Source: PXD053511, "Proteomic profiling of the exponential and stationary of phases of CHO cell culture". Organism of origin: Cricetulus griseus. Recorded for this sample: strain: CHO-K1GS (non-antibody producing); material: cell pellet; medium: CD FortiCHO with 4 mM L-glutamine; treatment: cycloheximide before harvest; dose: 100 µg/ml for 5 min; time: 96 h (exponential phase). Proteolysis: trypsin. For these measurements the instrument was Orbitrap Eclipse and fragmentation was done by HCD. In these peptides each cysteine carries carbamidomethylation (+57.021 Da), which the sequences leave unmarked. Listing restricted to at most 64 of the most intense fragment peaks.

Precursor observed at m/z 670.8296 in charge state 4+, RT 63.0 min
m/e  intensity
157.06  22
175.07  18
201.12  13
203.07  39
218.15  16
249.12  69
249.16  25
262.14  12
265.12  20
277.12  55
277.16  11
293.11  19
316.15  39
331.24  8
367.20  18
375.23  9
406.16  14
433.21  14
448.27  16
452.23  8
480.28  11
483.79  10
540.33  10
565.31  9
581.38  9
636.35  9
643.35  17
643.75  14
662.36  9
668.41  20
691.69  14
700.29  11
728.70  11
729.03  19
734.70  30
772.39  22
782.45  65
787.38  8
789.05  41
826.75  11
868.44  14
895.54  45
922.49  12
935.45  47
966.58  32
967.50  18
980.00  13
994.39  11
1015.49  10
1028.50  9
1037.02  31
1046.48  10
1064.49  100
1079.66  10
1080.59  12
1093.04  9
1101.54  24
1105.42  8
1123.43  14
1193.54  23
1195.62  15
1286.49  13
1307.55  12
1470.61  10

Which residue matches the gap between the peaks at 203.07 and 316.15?
Taking the difference yields 113.08, in agreement with leucine or isoleucine (L/I), residue mass 113.08.

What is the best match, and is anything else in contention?
SDLYENDYDRNTDLAINSHLIAK (prob. 99%)

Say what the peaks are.
782.45,y7+
895.54,y8+
789.05,y20+++
316.15,b3+
203.07,b2+
966.58,y9+
1037.02,y18++
734.70,y19+++
249.16,int LY-CO
1101.54,y19++
265.12,int YE-CO
668.41,y6+
293.11,int YE
175.07,a2+
448.27,y8++
218.15,y2+
691.69,y18+++
201.12,y2-NH3+
980.00,y17++
922.49,y16++
277.16,int LY
826.75,y21+++
540.33,y10++
483.79,y9++
1079.66,y10+
1093.04,y19-NH3++
581.38,y5+
1028.50,y18-NH3++
331.24,y3+
452.23,int INSH
Looks chimeric with: FEEYEYLGYK, charge 2, m/z 670.81; its peaks: b2+ 277.12, y3+ 367.20, b3+ 406.16, y4+ 480.28, y5+ 643.35, y6+ 772.39, y7+ 935.45, y8+ 1064.49, y9+ 1193.54